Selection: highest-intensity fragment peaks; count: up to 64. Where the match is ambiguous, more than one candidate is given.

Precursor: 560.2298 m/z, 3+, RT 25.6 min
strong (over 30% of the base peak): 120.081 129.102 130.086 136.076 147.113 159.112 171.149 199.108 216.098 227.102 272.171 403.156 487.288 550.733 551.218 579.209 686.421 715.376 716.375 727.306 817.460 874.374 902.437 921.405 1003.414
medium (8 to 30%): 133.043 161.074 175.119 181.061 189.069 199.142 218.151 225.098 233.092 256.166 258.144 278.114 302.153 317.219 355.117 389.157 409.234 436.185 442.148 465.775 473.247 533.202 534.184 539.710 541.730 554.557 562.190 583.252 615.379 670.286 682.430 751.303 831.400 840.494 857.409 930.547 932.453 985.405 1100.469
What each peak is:
y_1: 147.113
y_3: 436.185
y_4: 583.252
y_5: 670.286
y_6: 727.306
y_7: 874.374
y_8: 1003.414
y_9: 1100.469
y_9^2: 550.733
b_3: 355.117
b_4: 442.148
b_5: 579.209
b_7^2: 403.156
y_1-H2O: 129.102
y_1-NH3: 130.086
y_2-H2O: 258.144
y_8-H2O: 985.405
y_9-H2O^2: 541.730
y_13-NH3^2: 751.303
b_10-H2O^2: 539.710
a_1: 133.043
precursor-NH3^3: 554.557
imm. F: 120.081
Best candidate: C(+57.02)GHSHPEFGSFC(+57.02)EK
Est. probability: 99%
Modifications: carbamidomethylation on C1 and carbamidomethylation on C12 | Explained intensity: 40% | Backbone bonds with an ion: 10 of 13 | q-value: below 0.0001 | From protein: N-sulfoglucosamine sulfohydrolase (100119668, A0A7M7GF08) | Residues: 186-199 | Species: Nasonia vitripennis | Observed mass: 1677.668 Da
Apparently also in the isolation window: GMIMAKPGSVK/2 at m/z 559.81, with b_2 189.069, b_3 302.153, y_5 487.288, y_6 615.379, y_7 686.421, y_8 817.460, y_9 930.547

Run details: Sample origin: Nasonia vitripennis. The peptides come from proteins digested with trypsin. Mass spectrometer used: Q Exactive HF.